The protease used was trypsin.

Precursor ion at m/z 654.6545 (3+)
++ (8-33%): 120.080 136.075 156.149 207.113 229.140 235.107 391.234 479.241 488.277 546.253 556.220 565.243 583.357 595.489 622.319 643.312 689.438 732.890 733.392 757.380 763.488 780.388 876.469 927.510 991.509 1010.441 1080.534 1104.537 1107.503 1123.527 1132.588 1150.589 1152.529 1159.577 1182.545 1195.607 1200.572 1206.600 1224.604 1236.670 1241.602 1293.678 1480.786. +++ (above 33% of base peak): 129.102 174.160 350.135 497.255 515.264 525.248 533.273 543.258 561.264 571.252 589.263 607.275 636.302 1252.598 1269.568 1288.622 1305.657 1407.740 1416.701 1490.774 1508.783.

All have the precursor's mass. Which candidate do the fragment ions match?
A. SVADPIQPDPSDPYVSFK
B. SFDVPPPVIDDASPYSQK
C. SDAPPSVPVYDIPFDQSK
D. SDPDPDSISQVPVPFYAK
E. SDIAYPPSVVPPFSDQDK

SFDVPPPVIDDASPYSQK, candidate B. Counting the matched b and y ions gives 0 for A, 10 for B, 2 for C, 0 for D and 0 for E.

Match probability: 0.99
Annotated peaks: {"y5": 622.32, "y7 +AS": 780.39, "y9 +DD": 1010.44, "y10 +I": 1123.53, "y13 +PPV": 1416.70, "y14(2+) +P": 757.38, "b2 +SF": 235.11, "b3 +D": 350.14, "b5 +VP": 546.25, "b6 +P": 643.31, "y1-18": 129.10, "a2": 207.11, "immonium F": 120.08, "immonium Y": 136.08}